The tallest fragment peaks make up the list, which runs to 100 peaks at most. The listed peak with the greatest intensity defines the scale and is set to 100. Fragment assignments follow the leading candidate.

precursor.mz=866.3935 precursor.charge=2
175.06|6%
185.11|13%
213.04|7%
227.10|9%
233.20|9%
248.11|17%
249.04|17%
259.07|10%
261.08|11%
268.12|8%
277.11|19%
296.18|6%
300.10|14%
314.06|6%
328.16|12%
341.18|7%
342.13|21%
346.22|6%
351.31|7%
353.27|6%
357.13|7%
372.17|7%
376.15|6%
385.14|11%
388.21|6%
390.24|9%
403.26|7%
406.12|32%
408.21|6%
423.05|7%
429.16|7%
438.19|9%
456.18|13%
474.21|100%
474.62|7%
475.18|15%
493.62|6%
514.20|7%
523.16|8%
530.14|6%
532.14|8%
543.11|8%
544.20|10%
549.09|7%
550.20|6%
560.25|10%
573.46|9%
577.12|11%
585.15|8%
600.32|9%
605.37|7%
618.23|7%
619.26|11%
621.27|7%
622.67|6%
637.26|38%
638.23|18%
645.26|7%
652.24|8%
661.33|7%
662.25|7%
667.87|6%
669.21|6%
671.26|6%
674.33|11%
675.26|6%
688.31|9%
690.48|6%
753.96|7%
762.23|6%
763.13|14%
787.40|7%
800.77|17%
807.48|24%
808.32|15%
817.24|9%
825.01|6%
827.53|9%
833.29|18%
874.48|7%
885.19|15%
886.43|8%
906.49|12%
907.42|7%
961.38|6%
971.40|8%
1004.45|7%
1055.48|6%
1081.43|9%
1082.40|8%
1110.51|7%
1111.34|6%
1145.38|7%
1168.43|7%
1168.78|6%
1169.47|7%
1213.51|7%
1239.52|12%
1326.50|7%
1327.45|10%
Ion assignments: {"y_2 +TK": 248.11, "y_4 +PE": 474.21, "y_5 +Y": 637.26, "y_7 +GI": 807.48, "y_8 +V": 906.49, "y_11 +GFE": 1239.52, "b_2 +M(+15.99)E": 277.11, "b_3 +E": 406.12, "b_5 +SG": 550.20, "y_4-H2O": 456.18, "y_5-H2O": 619.26, "b_2-H2O": 259.07, "b_3-H2O": 388.21, "b_5-H2O": 532.14, "a_6": 669.21, "y_5 isotope": 638.23, "y_7 isotope": 808.32}
Best candidate: M(+15.99)EESGFEVGIYPETK
Confidence: very high, 99%
Modified residues: oxidation on M1
Molecular formula: C76H114N16O28S
Calculated mass: 1730.7709 Da
Mass error: +0.9 ppm
Cleavages seen: 9 of 14
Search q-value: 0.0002
Protein's organism: Trichodesmium erythraeum
Precursor neutral mass: 1730.772 Da
Residues the ladder does not order: M1-E2, F6-E7, G9-I10, P12-E13, T14-K15

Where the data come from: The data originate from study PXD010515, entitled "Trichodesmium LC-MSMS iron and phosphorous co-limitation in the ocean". Sample: Trichodesmium erythraeum IMS101. The sample: strain: IMS101. Protease for the digest: trypsin. Note that the instrument was Orbitrap Fusion. Fragment tolerance: 0.5 m/z.